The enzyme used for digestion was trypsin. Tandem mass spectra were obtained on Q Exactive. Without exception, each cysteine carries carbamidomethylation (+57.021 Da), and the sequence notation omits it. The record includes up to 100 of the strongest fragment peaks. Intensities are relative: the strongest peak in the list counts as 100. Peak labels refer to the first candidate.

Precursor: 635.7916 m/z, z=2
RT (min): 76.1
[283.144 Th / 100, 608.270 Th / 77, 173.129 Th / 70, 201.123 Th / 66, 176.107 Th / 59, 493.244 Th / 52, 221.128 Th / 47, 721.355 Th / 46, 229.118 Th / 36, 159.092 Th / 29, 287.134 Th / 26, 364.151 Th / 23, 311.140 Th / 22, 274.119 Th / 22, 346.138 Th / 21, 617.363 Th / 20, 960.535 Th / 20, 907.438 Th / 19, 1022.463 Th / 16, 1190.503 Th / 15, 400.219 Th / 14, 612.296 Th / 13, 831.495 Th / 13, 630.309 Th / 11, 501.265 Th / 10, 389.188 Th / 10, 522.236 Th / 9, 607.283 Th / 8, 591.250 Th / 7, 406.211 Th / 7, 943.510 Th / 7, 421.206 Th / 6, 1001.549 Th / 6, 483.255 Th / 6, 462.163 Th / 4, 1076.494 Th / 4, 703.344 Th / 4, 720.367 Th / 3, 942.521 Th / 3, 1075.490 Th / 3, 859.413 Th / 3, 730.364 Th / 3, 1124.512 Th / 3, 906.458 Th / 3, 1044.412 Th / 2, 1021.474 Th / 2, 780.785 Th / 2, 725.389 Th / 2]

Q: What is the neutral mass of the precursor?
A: The expression (m/z − 1.00728) × 2 evaluates to 1269.569 Da.

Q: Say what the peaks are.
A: 406.211 [y3 +QMK], 493.244 [y4 +S], 608.270 [y5 +N[Deamidated]], 721.355 [y6 +I], 907.438 [y7 +W], 1022.463 [y8 +D], 364.151 [b3 +FTD], 389.188 [y3-NH3], 591.250 [y5-NH3], 703.344 [y6-H2O], 346.138 [b3-H2O], 221.128 [a2], 462.163 [internal-N[Deamidated]SQM], 159.092 [W immonium]

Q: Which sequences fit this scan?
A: FTDWIN[Deamidated]SQMK
Est. probability: 99%

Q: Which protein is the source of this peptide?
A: Plasminogen (plg, A0A1S3S8H0), residues 793 to 802.

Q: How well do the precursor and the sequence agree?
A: Expected m/z 635.7923; deviation -1.0 ppm.

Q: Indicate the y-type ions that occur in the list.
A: y3, y4, y5, y6, y7 and y8.